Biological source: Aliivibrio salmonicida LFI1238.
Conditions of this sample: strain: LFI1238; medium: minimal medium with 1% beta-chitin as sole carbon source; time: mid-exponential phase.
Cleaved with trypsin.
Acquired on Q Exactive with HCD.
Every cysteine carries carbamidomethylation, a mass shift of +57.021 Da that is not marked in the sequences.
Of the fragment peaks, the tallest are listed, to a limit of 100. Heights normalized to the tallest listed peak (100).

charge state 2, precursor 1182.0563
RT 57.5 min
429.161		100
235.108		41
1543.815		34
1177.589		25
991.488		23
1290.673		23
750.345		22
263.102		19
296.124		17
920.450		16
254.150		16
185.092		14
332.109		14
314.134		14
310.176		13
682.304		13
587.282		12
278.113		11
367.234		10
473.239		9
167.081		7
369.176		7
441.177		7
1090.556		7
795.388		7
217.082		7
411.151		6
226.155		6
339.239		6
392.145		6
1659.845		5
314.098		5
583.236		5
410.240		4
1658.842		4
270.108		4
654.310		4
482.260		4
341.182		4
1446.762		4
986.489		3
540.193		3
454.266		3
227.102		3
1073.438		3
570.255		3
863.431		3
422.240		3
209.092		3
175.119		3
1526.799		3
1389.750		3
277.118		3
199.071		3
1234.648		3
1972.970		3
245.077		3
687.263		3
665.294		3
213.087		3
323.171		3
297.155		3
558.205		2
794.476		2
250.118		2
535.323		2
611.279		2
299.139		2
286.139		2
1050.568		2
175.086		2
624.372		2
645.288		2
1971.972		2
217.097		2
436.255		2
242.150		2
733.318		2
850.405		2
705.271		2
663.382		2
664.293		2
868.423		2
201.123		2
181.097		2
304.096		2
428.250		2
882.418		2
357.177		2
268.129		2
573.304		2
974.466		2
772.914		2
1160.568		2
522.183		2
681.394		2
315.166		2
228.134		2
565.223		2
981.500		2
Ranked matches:
#1 DFEPSEDPGVISVAGIYNYYK [confident, 99%]
Theoretical neutral mass: 2362.1005 Da
Explained intensity: 81%
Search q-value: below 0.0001
Order not fixed by the main ion series: D1-F2, P4-E6, Y20-K21
Peak identities: [(310.176, "y2"), (473.239, "y3"), (587.282, "y4"), (750.345, "y5"), (863.431, "y6"), (920.450, "y7"), (991.488, "y8"), (1090.556, "y9"), (1177.589, "y10"), (1290.673, "y11"), (1389.750, "y12"), (1446.762, "y13"), (1543.815, "y14"), (1658.842, "y15"), (1971.972, "y18"), (986.489, "y18^2"), (263.102, "b2"), (392.145, "b3"), (705.271, "b6"), (1073.438, "b10"), (570.255, "y4-NH3"), (733.318, "y5-NH3"), (974.466, "y8-NH3"), (1160.568, "y10-NH3"), (1526.799, "y14-NH3"), (687.263, "b6-H2O"), (235.108, "a2"), (167.081, "internal PS-H2O"), (185.092, "internal PS"), (199.071, "internal SE-H2O"), (201.123, "internal IS"), (209.092, "internal EP-H2O"), (213.087, "internal DP"), (217.082, "internal SE"), (227.102, "internal EP"), (228.134, "internal VAG"), (242.150, "internal AGI"), (245.077, "internal ED"), (250.118, "internal YN-CO"), (254.150, "internal PGV"), (270.108, "internal DPG"), (277.118, "internal FE"), (278.113, "internal YN"), (296.124, "internal EPS-H2O"), (314.098, "internal SED-H2O"), (314.134, "internal EPS"), (315.166, "internal SVAG"), (332.109, "internal SED"), (367.234, "internal PGVI"), (369.176, "internal DPGV"), (429.161, "internal PSED"), (441.177, "internal YNY"), (454.266, "internal PGVIS"), (583.236, "internal PSEDPG"), (1659.845, "y15 iso1"), (1972.970, "y18 iso1")]